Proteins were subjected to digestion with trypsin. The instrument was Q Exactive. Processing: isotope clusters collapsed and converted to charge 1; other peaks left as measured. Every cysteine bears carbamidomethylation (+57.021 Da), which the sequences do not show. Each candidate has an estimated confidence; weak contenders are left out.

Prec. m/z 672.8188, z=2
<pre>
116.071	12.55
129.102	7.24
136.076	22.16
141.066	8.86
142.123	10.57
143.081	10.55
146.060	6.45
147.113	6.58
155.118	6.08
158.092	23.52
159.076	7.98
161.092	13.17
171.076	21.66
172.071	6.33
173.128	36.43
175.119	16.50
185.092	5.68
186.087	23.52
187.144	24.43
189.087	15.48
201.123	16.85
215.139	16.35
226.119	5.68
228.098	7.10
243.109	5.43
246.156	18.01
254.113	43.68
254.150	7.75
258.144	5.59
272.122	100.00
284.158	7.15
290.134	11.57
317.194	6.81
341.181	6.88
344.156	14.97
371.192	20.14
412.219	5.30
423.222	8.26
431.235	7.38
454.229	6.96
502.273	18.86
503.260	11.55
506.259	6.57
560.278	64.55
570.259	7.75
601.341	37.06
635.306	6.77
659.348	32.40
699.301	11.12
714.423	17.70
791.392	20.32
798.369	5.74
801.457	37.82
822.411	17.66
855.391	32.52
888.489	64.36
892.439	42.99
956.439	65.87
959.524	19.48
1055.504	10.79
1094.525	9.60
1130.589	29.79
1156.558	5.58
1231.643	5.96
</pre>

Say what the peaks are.
129.102  y1-H2O+
147.113  y1+
161.092  a2+
171.076  b2-H2O+
189.087  b2+
258.144  y2-H2O+
272.122  b3-H2O+
290.134  b3+
371.192  b4-H2O+
423.222  y3+
506.259  y4-CH4SO+
570.259  y4+
635.306  y5-CH4SO+
699.301  y5+
791.392  y7-CH4SO+
798.369  y6+
855.391  y7+
892.439  y8-CH4SO+
956.439  y8+
1055.504  y9+
1156.558  y10+

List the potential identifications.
{"STTVTGVEM[+15.9949]FQ[+0.9840]K": "very strong"}

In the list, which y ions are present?
y1, y3, y4, y5, y6, y7, y8, y9 and y10.

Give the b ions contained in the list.
b2 and b3.

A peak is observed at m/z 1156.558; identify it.
At m/z 1156.558: y10+, corresponding to the last 10 residues (TVTGVEMFQK), charge 1+.

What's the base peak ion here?
The signal at m/z 272.122 is annotated b3-H2O+: the first 3 residues (STT), charge 1+ after loss of water.